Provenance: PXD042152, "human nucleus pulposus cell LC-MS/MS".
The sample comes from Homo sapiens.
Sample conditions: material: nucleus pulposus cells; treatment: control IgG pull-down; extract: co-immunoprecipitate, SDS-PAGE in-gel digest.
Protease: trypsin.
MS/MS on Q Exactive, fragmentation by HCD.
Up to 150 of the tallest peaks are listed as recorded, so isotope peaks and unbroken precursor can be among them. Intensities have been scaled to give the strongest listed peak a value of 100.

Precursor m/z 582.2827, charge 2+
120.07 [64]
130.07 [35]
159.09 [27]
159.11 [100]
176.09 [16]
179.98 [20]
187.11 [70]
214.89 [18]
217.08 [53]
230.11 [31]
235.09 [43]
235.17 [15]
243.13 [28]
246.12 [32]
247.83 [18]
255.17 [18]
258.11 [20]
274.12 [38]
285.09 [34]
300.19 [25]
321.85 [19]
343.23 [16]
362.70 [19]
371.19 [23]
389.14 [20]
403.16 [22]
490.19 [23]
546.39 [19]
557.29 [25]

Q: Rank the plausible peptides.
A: SVIEQVSWDT
Estimated confidence: very strong, 99%

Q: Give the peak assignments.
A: y1 at 120.07 | immonium W at 159.09 | a2 at 159.11 | b2 at 187.11 | y2-18 at 217.08 | internal EQ-28 at 230.11 | y2 at 235.09 | internal IE at 243.13 | internal SW-28 at 246.12 | internal EQ at 258.11 | internal SW at 274.12 | b3 at 300.19 | internal IEQ at 371.19 | internal SWD at 389.14 | y3-18 at 403.16 | y4-18 at 490.19 | b5 at 557.29

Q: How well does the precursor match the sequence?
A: Computed m/z 582.2826, giving +0.2 ppm error.

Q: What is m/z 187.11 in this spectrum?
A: mz=187.11; ion=b2; description=the first 2 residues (SV), charge 1+

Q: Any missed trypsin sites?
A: None present.